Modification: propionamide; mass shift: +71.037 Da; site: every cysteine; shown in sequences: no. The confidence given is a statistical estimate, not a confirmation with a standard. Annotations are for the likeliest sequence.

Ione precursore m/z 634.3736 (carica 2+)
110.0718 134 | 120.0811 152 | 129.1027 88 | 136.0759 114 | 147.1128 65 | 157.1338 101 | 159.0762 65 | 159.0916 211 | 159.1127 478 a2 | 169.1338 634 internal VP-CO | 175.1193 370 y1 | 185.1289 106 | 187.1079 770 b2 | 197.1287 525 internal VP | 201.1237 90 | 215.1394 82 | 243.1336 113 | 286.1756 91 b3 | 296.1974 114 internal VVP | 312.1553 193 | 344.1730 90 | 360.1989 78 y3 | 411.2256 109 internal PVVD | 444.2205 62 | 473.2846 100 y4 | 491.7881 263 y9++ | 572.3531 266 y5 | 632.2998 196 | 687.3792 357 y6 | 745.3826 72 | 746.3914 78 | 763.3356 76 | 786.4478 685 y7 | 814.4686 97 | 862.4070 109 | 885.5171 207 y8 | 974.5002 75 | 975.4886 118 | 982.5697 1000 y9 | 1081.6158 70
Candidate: SVVPVVDVLQGR (high)
PTMs: none | Molecular formula: C56H98N16O17 | Theoretical neutral mass: 1266.7296 Da | Intensity explained: 70% | Cleavages seen: 9 of 11 | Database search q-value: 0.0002

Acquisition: Proteins were proteolysed with trypsin. Instrument of acquisition: Q Exactive.